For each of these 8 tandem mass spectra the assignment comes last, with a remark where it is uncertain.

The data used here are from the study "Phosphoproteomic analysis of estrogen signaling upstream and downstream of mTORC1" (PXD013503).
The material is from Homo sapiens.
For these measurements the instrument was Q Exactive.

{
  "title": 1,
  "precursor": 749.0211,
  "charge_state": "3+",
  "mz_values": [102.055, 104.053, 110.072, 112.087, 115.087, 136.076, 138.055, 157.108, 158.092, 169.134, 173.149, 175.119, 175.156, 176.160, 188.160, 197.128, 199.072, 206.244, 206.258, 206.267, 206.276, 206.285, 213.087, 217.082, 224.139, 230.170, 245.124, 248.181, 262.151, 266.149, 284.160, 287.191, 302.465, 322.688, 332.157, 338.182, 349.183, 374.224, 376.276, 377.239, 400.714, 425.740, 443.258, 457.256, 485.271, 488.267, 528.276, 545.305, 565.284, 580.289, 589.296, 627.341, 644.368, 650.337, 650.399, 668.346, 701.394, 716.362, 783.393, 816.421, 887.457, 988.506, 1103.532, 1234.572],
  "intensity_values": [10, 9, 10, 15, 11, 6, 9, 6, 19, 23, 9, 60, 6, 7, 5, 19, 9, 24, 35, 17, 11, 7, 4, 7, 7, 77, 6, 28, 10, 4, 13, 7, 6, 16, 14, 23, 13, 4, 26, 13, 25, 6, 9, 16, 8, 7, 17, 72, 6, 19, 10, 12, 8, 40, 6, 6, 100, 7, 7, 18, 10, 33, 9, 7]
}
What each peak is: 175.119 [y1]; 262.151 [y2]; 349.183 [y3]; 545.305 [y5]; 701.394 [y7]; 816.421 [y8]; 887.457 [y9]; 988.506 [y10]; 1103.532 [y11]; 1234.572 [y12]; 287.191 [b1]; 374.224 [b2]; 488.267 [b3]; 644.368 [b4]; 322.688 [b4²⁺]; 157.108 [y1-H2O]; 158.092 [y1-NH3]; 245.124 [y2-NH3]; 332.157 [y3-NH3]; 528.276 [y5-NH3]; 627.341 [b4-NH3]; 400.714 [b6-H3PO4²⁺]; 457.256 [b7-H3PO4²⁺]; 580.289 [b9-H3PO4²⁺]; 716.362 [precursor-H3PO4³⁺]; 169.134 [int(VP-CO)]; 197.128 [int(VP)]; 199.072 [int(DT-H2O)]; 217.082 [int(DT)]; 266.149 [int(PVS-H2O)]; 284.160 [int(PVS)]; 104.053 [imm. M]; 112.087 [imm. R-NH3]; 230.170 [cleaved tag]
Ranking:
* (+229.16)-GSNRSS(+79.97)LMDTADGVPVSSR - 0.55
* (+229.16)-GSNRS(+79.97)SLMDTADGVPVSSR - 0.40

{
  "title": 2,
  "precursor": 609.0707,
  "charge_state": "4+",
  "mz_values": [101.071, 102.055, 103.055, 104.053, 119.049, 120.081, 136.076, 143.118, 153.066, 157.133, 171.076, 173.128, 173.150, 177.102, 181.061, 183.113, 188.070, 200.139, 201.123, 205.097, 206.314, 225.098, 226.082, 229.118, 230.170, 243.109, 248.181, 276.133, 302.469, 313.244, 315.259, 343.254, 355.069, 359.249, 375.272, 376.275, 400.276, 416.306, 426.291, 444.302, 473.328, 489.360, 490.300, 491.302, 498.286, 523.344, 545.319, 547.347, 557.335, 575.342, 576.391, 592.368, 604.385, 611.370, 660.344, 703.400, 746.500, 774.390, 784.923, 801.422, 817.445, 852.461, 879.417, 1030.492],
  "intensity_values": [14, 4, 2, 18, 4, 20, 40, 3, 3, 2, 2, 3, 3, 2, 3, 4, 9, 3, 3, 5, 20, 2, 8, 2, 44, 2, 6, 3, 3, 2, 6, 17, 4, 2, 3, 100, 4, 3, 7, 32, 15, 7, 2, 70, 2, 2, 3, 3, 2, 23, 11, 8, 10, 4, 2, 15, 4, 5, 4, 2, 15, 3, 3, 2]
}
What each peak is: 376.275 [y1]; 491.302 [y2]; 604.385 [y3]; 343.254 [b1]; 444.302 [b2]; 575.342 [b3]; 703.400 [b4]; 817.445 [b5]; 359.249 [y1-NH3]; 426.291 [b2-H2O]; 557.335 [b3-H2O]; 784.923 [b12-H3PO4²⁺]; 315.259 [a1]; 416.306 [a2]; 547.347 [a3]; 201.123 [int(LD-CO)]; 229.118 [int(LD)]; 243.109 [int(QN)]; 101.071 [imm. Q]; 104.053 [imm. M]; 136.076 [imm. Y]; 230.170 [cleaved tag]
Ranking:
* (+229.16)-LTMQNLNDRLAS(+79.97)YLDK(+229.16) - 0.75
* (+229.16)-ITMQNLNDRLAS(+79.97)YLDK(+229.16) - 0.25

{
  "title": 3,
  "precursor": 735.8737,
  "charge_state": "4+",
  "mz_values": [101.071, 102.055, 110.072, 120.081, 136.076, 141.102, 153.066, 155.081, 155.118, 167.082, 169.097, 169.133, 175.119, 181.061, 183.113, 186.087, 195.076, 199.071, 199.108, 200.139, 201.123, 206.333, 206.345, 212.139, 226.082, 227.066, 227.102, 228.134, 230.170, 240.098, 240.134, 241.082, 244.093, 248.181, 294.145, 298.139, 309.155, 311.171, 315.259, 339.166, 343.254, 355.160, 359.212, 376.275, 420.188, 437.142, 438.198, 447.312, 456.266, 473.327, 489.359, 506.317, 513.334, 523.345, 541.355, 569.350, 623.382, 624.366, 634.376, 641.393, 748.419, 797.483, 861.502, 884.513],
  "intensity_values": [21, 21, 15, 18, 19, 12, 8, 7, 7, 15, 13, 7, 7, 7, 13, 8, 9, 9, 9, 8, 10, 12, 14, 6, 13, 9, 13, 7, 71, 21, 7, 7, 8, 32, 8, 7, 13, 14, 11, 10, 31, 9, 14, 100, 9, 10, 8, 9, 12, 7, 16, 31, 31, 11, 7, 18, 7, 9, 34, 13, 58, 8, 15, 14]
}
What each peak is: none made
Ranking: no reliable match

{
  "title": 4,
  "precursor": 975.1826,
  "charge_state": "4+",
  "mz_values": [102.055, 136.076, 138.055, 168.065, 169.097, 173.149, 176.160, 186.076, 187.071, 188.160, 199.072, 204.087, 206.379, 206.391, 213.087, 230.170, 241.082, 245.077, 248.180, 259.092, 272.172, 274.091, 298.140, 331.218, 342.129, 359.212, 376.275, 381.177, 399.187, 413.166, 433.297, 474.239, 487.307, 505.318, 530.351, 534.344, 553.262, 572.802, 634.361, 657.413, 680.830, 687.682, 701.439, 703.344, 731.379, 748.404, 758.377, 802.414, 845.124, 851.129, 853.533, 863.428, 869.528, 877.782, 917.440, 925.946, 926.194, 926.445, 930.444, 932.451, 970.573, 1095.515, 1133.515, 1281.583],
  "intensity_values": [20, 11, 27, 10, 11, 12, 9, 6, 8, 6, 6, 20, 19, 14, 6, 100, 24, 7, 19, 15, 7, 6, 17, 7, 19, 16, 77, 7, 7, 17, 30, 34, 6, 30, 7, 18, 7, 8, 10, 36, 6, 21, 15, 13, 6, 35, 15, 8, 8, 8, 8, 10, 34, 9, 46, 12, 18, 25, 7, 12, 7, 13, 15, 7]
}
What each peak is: none made
Ranking: unassigned

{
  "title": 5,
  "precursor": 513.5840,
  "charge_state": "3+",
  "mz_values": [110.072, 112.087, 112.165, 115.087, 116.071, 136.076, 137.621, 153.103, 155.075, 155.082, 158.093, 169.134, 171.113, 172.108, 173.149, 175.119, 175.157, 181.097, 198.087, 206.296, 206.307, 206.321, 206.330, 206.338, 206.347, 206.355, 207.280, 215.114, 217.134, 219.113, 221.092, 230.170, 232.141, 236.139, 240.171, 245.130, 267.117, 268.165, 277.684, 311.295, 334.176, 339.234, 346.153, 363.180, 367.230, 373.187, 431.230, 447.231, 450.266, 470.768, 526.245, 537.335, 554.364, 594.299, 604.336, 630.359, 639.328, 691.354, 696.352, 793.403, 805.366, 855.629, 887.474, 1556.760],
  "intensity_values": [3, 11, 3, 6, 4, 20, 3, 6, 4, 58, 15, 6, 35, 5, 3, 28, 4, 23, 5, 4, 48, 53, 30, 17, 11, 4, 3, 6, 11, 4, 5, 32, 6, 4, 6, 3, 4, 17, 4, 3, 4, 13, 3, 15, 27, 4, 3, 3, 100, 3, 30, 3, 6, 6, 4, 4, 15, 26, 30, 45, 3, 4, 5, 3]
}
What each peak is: 175.119 [y1]; 232.141 [y2]; 363.180 [y3]; 526.245 [y4]; 639.328 [y5]; 696.352 [y6]; 793.403 [y7]; 367.230 [b1]; 158.093 [y1-NH3]; 215.114 [y2-NH3]; 346.153 [y3-NH3]; 450.266 [b2-H3PO4]; 339.234 [a1]; 155.082 [int(PG)]; 171.113 [int(GI)]; 268.165 [int(PGI)]; 334.176 [int(GIY)]; 431.230 [int(PGIY)]; 110.072 [imm. H]; 112.087 [imm. R-NH3]; 136.076 [imm. Y]; 230.170 [cleaved tag]
Ranking:
* (+229.16)-HT(+79.97)PTPGIYMGR - 0.75
* (+229.16)-HTPT(+79.97)PGIYMGR - 0.20

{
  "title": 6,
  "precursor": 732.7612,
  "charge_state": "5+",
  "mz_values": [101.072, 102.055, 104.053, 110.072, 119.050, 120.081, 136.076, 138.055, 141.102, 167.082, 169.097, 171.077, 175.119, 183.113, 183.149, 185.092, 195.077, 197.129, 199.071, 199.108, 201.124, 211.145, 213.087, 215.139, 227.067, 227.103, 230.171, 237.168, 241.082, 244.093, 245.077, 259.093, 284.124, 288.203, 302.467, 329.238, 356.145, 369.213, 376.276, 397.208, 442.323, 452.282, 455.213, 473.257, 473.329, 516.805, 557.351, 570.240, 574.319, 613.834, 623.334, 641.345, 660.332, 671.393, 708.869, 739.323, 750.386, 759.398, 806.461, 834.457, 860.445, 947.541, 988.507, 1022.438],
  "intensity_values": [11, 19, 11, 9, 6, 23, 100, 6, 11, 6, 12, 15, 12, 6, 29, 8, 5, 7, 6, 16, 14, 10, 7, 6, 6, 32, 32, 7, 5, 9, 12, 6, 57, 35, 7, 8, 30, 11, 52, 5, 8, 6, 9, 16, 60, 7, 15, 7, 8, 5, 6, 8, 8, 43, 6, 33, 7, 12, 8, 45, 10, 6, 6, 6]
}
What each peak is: none made
Ranking: no reliable match

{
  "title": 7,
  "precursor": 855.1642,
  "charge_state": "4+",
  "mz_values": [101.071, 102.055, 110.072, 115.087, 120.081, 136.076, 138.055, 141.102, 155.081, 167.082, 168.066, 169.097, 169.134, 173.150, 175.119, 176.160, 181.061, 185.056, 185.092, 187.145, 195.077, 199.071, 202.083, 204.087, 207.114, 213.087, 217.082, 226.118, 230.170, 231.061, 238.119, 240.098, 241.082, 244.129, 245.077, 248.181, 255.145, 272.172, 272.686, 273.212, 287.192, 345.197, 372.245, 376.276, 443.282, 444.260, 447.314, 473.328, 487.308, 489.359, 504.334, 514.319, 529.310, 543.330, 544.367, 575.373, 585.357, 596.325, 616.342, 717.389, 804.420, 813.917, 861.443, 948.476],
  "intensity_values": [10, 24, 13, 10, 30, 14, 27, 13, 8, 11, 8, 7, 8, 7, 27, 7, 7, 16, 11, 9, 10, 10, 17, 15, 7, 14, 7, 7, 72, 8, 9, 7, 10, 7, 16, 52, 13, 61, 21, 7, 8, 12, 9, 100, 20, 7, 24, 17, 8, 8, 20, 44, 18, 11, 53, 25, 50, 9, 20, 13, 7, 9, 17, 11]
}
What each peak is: none made
Ranking: unknown

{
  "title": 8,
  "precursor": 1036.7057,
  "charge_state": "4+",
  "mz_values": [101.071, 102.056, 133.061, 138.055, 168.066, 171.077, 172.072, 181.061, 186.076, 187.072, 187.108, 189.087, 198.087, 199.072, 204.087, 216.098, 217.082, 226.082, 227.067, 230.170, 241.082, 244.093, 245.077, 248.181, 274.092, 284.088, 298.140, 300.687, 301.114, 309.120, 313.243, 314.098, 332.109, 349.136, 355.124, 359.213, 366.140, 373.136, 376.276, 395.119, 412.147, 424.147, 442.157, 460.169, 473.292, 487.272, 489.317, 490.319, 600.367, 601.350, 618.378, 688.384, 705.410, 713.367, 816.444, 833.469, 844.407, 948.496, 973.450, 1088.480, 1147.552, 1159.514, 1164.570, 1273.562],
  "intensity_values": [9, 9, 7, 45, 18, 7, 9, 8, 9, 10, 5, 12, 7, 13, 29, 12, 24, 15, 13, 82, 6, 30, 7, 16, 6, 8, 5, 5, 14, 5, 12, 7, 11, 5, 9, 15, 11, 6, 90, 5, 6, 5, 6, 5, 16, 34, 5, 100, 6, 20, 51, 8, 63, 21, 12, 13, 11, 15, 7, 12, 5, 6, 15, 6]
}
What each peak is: none made
Ranking: unassigned